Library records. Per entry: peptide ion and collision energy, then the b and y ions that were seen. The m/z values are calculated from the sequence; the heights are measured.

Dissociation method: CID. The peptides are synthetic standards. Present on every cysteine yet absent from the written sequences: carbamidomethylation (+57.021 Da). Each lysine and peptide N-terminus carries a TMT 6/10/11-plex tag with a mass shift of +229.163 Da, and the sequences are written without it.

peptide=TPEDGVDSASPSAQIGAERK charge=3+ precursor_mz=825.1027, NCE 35
266.692(2) y2^2+
331.218(12) b1
376.276(4) y1
395.243(1) y5^2+
451.785(1) y6^2+
515.814(3) y7^2+
532.377(3) y2
551.333(2) y8^2+
557.313(5) b3
643.375(22) y10^2+
661.419(1) y3
672.340(45) b4
686.891(13) y11^2+
722.409(3) y12^2+
729.362(7) b5
732.457(1) y4
765.925(44) y13^2+
789.478(9) y5
828.430(3) b6
872.973(2) y15^2+
901.484(100) y16^2+
902.562(28) y6
943.457(22) b7
958.997(13) y17^2+
1023.519(2) y18^2+
1030.489(5) b8
1049.516(4) b19^2+
1072.045(66) y19^2+
1101.526(7) b9
1188.690(9) y9
1285.611(10) b11
1372.643(4) b12
1443.680(1) b13
1530.844(2) y13
1645.871(2) y14

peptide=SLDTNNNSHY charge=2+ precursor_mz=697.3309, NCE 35
317.202(5) b1
319.140(31) y2
406.172(11) y3
430.286(10) b2
520.215(10) y4
539.233(3) y9^2+
545.313(89) b3
606.794(97) b9^2+
634.258(8) y5
646.361(9) b4
748.301(4) y6
760.404(13) b5
849.349(54) y7
874.447(20) b6
964.375(5) y8
988.490(47) b7
1075.522(100) b8
1077.460(8) y9
1212.581(1) b9

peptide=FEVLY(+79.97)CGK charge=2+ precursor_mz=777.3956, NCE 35
376.276(37) y1
377.239(30) b1
433.297(13) y2
475.224(2) y5^2+
506.281(100) b2
593.328(34) y3
605.350(68) b3
718.434(48) b4
836.357(47) y4
949.442(62) y5
961.463(24) b5
1048.510(76) y6
1121.494(8) b6
1177.553(17) y7
1178.516(22) b7

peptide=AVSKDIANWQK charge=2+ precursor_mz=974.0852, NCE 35
301.207(4) b1
376.276(18) y1
400.276(7) b2
480.300(3) b5^2+
487.308(9) b3
504.334(17) y2
536.842(2) b6^2+
572.361(1) b7^2+
629.382(2) b8^2+
690.414(26) y3
722.422(9) b9^2+
730.935(10) y8^2+
774.451(17) y9^2+
786.451(10) b10^2+
804.457(26) y4
823.985(21) y10^2+
844.566(12) b4
875.494(29) y5
959.593(100) b5
988.578(61) y6
1072.677(19) b6
1103.605(18) y7
1143.714(20) b7
1257.757(26) b8
1443.836(13) b9
1460.863(5) y8
1547.895(13) y9
1571.895(17) b10
1646.963(6) y10

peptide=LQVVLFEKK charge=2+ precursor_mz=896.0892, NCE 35
343.254(28) b1
376.276(20) y1
471.313(68) b2
505.326(4) y4^2+
561.868(8) y5^2+
570.381(61) b3
611.402(4) y6^2+
660.936(7) y7^2+
669.450(87) b4
708.455(30) b8^2+
724.966(31) y8^2+
733.534(82) y2
782.534(65) b5
862.576(44) y3
929.602(32) b6
1009.645(75) y4
1058.645(50) b7
1122.729(100) y5
1221.797(84) y6
1320.865(39) y7
1415.903(25) b8
1448.924(55) y8

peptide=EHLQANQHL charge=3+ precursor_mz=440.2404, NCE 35
132.102(1) y1
248.639(10) b2^2+
269.161(9) y2
305.182(13) b3^2+
355.683(11) y6^2+
359.213(7) b1
369.211(65) b4^2+
397.219(93) y3
404.729(17) b5^2+
412.225(25) y7^2+
461.751(12) b6^2+
480.754(1) y8^2+
496.272(100) b2
511.262(13) y4
525.780(57) b7^2+
582.299(55) y5
594.310(32) b8^2+
609.356(23) b3
710.358(14) y6
737.414(2) b4
808.451(1) b5
823.442(2) y7
1050.553(1) b7